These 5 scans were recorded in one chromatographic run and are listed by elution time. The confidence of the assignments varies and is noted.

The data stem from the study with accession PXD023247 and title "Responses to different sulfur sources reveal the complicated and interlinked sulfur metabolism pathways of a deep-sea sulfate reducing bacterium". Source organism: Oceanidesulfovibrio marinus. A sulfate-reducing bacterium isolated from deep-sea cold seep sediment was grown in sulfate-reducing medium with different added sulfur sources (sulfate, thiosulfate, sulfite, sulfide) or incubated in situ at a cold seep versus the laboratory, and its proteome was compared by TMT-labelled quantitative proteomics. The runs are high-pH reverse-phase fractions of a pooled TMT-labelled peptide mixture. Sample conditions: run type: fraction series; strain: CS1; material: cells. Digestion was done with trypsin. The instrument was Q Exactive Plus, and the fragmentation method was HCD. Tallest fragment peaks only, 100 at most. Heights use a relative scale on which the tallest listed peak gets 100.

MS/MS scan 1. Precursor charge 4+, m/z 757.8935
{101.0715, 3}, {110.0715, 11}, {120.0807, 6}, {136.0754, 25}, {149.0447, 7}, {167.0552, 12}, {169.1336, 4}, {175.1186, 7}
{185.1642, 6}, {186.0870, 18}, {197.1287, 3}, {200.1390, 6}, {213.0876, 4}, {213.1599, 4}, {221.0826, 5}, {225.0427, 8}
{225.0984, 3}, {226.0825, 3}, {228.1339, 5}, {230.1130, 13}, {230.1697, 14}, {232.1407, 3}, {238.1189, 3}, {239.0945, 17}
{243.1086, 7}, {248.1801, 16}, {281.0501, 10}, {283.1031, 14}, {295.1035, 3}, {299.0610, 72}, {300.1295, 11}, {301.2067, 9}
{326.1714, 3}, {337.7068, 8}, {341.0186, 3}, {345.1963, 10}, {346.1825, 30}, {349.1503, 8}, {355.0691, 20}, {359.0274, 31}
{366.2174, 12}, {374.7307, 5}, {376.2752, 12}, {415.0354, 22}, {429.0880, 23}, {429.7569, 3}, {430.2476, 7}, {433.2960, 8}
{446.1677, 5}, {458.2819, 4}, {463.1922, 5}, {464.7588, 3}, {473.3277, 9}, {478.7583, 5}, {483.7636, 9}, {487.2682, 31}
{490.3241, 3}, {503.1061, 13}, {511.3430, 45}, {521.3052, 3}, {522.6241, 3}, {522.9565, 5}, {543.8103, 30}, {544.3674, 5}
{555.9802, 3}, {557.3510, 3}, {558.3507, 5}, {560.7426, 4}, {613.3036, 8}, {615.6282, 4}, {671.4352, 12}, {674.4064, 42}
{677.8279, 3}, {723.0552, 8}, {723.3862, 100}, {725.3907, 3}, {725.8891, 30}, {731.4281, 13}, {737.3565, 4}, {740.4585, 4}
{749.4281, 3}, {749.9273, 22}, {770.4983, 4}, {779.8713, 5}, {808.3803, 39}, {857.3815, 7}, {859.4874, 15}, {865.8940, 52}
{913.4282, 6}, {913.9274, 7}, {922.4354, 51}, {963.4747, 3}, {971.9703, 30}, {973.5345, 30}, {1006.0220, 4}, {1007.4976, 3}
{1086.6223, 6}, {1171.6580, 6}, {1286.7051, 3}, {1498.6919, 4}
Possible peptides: not identified

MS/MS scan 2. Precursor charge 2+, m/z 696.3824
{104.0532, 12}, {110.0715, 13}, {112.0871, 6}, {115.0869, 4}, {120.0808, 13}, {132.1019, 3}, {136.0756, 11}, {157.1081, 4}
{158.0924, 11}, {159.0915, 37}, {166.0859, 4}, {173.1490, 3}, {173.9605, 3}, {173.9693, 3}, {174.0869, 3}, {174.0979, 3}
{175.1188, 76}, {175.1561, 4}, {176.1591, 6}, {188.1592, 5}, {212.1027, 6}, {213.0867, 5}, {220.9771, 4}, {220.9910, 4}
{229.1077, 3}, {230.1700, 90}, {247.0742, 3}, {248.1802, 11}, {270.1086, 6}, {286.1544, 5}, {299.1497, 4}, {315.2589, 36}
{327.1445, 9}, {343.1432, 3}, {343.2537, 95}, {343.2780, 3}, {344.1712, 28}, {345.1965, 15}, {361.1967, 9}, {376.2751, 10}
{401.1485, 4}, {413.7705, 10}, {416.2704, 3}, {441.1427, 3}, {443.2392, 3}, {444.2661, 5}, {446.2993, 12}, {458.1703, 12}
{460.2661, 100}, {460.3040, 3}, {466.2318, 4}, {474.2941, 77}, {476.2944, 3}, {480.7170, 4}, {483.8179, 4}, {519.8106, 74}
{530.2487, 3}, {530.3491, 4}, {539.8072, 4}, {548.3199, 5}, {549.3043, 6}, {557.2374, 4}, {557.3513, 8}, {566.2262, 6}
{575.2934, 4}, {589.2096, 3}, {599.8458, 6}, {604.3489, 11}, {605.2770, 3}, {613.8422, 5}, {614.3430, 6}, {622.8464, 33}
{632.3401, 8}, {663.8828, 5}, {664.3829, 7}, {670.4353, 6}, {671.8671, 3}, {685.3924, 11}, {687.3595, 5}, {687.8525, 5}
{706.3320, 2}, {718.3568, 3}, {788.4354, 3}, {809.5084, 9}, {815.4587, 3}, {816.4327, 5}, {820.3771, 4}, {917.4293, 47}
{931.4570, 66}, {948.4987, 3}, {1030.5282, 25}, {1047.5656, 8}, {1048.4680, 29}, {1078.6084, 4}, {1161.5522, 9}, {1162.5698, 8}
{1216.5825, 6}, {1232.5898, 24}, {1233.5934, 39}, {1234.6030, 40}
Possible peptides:
1. (tmt)-DVLIRPDGMF | secure, 99%
Molecular formula: C60[13C]4H103N14[15N]O17S
Interpreted peaks: 104.0532: M immonium; 112.0871: R-NH3 immonium; 120.0808: F immonium; 166.0859: y1; 230.1700: tag ion; 270.1086: int(PDG); 345.1965: b1; 401.1485: int(PDGM); 413.7705: b5²⁺; 416.2704: a2; 444.2661: b2; 519.8106: b7²⁺; 539.8072: b8-NH3²⁺; 548.3199: b8²⁺; 557.3513: b3; 566.2262: y5; 613.8422: b9²⁺; 614.3430: b9²⁺+i; 670.4353: b4; 809.5084: b5-NH3; 948.4987: y8; 1030.5282: y9-NH3; 1047.5656: y9; 1078.6084: b8-NH3

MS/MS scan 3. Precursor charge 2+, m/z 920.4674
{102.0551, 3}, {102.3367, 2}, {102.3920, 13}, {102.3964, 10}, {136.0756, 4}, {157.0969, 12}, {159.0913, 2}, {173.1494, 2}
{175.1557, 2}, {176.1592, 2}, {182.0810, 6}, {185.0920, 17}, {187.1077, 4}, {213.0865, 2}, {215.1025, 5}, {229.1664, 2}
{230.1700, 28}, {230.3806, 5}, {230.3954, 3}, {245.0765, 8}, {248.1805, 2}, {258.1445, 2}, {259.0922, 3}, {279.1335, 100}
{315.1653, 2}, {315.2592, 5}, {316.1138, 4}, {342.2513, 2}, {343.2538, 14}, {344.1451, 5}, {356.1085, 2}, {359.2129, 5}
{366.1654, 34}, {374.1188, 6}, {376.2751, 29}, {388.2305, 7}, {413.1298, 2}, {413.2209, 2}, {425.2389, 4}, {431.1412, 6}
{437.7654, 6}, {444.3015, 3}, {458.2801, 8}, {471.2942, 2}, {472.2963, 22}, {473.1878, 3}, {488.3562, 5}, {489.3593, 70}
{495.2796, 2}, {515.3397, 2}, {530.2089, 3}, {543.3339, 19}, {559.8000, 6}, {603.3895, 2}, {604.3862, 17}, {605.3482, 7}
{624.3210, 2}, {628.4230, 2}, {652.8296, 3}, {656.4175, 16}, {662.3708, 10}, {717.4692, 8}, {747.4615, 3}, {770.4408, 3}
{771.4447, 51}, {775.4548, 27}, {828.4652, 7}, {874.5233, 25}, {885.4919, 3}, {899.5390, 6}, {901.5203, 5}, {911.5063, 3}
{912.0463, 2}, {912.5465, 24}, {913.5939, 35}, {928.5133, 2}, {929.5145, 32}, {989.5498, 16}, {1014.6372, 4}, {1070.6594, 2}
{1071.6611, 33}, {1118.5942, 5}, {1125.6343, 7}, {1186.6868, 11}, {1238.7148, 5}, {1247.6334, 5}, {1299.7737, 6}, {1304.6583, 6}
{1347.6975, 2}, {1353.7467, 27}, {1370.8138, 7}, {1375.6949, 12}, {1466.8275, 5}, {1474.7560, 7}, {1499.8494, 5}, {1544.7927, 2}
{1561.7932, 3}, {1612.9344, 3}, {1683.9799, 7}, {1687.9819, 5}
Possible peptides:
1. (tmt)-EVFGIVDEEGAVSPY | secure, 99%
Molecular formula: C81[13C]4H127N16[15N]O28
Interpreted peaks: 102.0551: E immonium; 136.0756: Y immonium; 182.0810: y1; 230.1700: tag ion; 258.1445: int(AVS); 279.1335: y2; 315.1653: int(GAVS); 316.1138: int(EEG); 344.1451: int(VDE); 356.1085: int(DEE-H2O); 359.2129: b1; 366.1654: y3; 374.1188: int(DEE); 431.1412: int(DEEG); 458.2801: b2; 473.1878: int(VDEE); 605.3482: b3; 662.3708: b4; 747.4615: a5; 775.4548: b5; 874.5233: b6; 989.5498: b7; 1118.5942: b8; 1247.6334: b9; 1304.6583: b10; 1347.6975: a11; 1375.6949: b11; 1474.7560: b12; 1561.7932: b13

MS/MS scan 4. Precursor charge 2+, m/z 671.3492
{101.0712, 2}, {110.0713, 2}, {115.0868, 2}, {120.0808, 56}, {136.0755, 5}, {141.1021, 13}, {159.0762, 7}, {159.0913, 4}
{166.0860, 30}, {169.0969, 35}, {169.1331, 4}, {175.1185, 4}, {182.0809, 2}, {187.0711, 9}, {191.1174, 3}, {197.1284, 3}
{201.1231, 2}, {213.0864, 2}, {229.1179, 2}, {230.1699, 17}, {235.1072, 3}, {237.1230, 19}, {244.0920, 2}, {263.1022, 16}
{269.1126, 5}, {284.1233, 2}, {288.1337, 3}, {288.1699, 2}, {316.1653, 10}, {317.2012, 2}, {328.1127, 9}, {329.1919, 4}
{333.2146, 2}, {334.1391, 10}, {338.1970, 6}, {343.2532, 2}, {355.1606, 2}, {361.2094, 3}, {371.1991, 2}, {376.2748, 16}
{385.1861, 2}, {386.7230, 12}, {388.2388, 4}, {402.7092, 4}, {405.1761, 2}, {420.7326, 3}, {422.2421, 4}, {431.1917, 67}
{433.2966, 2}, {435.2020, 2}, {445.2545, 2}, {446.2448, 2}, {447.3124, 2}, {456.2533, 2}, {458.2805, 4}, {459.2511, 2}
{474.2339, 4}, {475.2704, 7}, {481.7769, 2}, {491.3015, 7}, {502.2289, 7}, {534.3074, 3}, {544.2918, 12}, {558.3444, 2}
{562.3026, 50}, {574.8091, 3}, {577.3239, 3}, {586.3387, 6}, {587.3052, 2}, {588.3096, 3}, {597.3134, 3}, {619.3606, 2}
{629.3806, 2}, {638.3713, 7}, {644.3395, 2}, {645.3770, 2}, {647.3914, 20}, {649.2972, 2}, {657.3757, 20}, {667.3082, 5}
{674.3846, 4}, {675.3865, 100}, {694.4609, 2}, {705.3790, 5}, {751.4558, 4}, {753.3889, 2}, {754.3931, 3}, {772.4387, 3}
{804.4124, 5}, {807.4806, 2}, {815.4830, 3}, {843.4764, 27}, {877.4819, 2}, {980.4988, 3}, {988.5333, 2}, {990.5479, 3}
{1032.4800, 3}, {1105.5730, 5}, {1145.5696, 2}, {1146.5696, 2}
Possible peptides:
1. (tmt)-SASSLPAFDAF | secure, 99%
Molecular formula: C59[13C]4H93N12[15N]O19
Interpreted peaks: 120.0808: F immonium; 141.1021: int(PA-CO); 159.0762: int(AS); 166.0860: y1; 169.0969: int(PA); 187.0711: int(DA); 201.1231: int(SL); 230.1699: tag ion; 235.1072: int(FD-CO); 237.1230: y2; 263.1022: int(FD); 316.1653: int(PAF); 317.2012: b1; 334.1391: y3-H2O; 388.2388: b2; 405.1761: int(AFDA); 431.1917: int(PAFD); 475.2704: b3; 502.2289: int(PAFDA); 534.3074: a4; 544.2918: b4-H2O; 562.3026: b4; 647.3914: a5; 649.2972: y6-H2O; 657.3757: b5-H2O; 667.3082: y6; 675.3865: b5; 772.4387: b6; 815.4830: a7; 843.4764: b7; 990.5479: b8; 1105.5730: b9

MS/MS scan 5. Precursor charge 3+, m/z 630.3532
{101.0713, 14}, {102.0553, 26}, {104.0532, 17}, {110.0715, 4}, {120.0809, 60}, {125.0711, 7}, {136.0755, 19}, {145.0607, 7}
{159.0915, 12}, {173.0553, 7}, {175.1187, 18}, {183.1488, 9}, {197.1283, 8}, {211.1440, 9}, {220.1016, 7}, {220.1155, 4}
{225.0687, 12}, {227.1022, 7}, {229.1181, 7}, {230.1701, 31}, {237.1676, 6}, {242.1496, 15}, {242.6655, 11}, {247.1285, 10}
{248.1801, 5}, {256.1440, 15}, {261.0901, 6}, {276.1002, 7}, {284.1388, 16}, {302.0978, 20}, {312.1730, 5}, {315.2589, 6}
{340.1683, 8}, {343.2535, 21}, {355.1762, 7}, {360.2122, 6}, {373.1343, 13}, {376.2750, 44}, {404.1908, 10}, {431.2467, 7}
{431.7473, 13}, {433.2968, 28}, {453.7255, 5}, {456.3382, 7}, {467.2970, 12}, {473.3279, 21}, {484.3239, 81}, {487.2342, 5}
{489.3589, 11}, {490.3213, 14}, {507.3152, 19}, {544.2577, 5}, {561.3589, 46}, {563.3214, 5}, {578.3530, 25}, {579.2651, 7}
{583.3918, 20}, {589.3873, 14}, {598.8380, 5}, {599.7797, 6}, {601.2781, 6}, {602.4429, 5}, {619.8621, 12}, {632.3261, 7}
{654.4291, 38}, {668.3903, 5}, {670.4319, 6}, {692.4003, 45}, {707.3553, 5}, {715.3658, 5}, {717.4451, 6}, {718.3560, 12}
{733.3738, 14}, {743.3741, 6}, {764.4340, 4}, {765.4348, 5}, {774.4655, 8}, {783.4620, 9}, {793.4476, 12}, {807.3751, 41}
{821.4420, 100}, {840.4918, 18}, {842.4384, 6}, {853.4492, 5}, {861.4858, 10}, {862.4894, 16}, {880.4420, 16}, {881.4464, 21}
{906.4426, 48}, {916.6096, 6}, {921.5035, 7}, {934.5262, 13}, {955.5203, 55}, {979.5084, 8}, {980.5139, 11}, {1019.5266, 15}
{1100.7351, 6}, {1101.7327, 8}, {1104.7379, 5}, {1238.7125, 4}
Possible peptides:
1. (tmt)-LFAMEIN(deam)GEAVPLVR | probable, 90%
Molecular formula: C83[13C]4H142N19[15N]O24S
Interpreted peaks: 102.0553: E immonium; 104.0532: M immonium; 120.0809: F immonium; 175.1187: y1; 230.1701: tag ion; 242.6655: y4²⁺; 302.0978: int(N(deam)GE); 315.2589: a1; 343.2535: b1; 373.1343: int(N(deam)GEA); 467.2970: y4-NH3; 484.3239: y4; 490.3213: b2; 561.3589: b3; 583.3918: y5; 654.4291: y6; 692.4003: b4; 793.4476: a5; 821.4420: b5; 840.4918: y8; 934.5262: b6; 955.5203: y9